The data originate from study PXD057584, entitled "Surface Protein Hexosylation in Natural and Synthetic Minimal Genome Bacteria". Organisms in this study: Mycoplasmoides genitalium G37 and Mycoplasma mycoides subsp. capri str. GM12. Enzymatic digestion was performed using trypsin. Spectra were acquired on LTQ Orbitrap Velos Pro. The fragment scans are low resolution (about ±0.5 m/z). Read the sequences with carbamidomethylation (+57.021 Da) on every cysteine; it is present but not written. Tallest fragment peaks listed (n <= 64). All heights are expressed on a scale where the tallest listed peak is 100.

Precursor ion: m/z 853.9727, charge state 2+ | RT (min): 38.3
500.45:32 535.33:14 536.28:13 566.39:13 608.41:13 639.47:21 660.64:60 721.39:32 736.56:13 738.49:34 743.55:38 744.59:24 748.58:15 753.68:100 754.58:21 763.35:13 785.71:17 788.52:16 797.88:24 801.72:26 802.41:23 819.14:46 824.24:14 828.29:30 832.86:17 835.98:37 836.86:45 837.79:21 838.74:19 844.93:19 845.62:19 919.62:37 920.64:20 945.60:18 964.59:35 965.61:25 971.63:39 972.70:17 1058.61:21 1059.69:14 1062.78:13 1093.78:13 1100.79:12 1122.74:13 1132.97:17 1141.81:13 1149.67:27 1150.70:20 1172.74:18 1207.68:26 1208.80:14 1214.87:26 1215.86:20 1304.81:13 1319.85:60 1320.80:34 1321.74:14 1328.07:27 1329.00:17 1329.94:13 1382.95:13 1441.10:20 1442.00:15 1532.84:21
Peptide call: HEILNELDKN[+0.9840]LVIR 85% / other 15%
Mods: deamidation on N10
Calculated monoisotopic mass: 1705.9363 Da
Precursor mass error: -3.2 ppm
Intensity explained: 25%
Cleavages seen: 8 of 13
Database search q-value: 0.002
Precursor neutral mass: 1705.931 Da
Order not fixed by the main ion series: L7-D8, K9-N10, L11-I13
Peak identities: y4 = 500.45 | y12(2+) = 721.39 | b6 = 736.56 | y6 = 743.55 | y13(2+) = 785.71 | parent-H2O(2+) = 844.93 | b8 = 964.59 | b8 isotope = 965.61 | y8 = 971.63 | y8 isotope = 972.70 | y9 = 1100.79 | b10 = 1207.68 | b10 isotope = 1208.80 | y10 = 1214.87 | y10 isotope = 1215.86 | b13 = 1532.84